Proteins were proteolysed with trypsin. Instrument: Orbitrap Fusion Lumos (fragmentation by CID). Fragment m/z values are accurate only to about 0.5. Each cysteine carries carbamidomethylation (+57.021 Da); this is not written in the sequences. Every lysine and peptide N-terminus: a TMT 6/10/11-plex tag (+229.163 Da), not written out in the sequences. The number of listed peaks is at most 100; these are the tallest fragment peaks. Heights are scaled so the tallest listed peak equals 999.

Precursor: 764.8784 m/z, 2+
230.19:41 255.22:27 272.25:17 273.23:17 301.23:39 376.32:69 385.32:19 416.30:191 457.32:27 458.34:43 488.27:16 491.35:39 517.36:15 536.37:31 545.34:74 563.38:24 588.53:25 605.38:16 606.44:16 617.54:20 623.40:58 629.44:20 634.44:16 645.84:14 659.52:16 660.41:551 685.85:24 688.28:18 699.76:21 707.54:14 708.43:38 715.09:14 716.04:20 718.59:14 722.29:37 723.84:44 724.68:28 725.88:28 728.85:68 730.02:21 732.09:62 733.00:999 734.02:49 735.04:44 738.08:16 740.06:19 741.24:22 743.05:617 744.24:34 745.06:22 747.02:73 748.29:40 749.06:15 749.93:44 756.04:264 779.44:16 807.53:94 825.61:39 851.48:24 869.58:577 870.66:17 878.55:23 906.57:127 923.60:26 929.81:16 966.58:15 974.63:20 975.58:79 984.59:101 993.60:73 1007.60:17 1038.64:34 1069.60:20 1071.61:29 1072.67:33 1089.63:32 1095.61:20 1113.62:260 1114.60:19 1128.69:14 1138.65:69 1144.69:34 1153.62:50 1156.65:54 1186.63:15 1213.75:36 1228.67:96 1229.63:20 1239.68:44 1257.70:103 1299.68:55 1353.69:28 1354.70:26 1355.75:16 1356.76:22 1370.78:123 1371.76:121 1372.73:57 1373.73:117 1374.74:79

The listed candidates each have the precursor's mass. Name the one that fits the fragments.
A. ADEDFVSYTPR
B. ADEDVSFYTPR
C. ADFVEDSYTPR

A, which is ADEDFVSYTPR. For the b and y ions, the match counts are 18 for A, 15 for B and 15 for C.

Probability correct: 99%
Fragment matches: {"y7": 869.58, "b4": 660.41, "precursor-H2O(2+)": 756.04, "y9": 1113.62, "b2": 416.30, "b6": 906.57, "b9": 1257.70, "y8": 984.59, "y10": 1228.67, "b5": 807.53, "b7-H2O": 975.58, "b3": 545.34, "b7": 993.60, "b8-H2O": 1138.65, "y5": 623.40, "b8": 1156.65, "b9-H2O": 1239.68, "b1": 301.23, "y4": 536.37, "y2-NH3": 255.22, "b10": 1354.70, "y7-H2O": 851.48, "a6": 878.55, "y10+i": 1229.63, "y9+i": 1114.60, "y2": 272.25, "y7+i": 870.66, "b10+i": 1355.75}